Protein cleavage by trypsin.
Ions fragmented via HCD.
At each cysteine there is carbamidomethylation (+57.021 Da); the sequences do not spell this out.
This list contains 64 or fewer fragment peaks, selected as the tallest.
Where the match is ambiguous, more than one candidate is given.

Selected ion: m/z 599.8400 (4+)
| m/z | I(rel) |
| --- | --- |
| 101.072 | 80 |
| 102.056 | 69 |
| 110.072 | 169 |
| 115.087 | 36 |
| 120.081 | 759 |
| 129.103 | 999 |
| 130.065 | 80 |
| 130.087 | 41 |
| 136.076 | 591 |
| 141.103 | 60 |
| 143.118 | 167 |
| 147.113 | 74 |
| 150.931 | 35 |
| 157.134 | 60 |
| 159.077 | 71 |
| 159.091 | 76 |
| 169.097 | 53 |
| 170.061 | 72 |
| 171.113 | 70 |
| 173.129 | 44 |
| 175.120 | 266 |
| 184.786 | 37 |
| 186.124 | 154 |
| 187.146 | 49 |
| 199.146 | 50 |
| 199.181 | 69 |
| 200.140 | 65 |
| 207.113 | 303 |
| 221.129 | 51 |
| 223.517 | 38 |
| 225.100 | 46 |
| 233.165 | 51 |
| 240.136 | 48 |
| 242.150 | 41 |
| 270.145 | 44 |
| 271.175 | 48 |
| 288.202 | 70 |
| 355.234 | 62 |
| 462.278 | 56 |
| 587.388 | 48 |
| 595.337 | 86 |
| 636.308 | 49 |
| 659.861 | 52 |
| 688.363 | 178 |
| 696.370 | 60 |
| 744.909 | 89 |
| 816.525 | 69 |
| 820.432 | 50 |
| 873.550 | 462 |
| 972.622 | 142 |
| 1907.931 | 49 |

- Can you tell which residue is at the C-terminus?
  Residue: arginine (R).

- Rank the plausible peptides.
  #1 AYSFKVVLLGEGCVGKTSLVLR [99%]

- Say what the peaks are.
  102.056 -> E immonium; 120.081 -> F immonium; 136.076 -> Y immonium; 143.118 -> internal-LG-28; 171.113 -> internal-LG; 175.120 -> y1; 186.124 -> internal-GK; 199.146 -> internal-VV; 207.113 -> a2; 271.175 -> y2-17; 288.202 -> y2; 587.388 -> y5; 595.337 -> y11^2; 659.861 -> y12^2; 688.363 -> y13^2; 696.370 -> b6; 744.909 -> y14^2; 816.525 -> y7; 873.550 -> y8; 972.622 -> y9

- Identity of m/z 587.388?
  The identity of the m/z 587.388 peak is y5: the last 5 residues (SLVLR), charge 1+.

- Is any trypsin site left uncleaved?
  No cut occurred after K5 and K16, so the count is 2.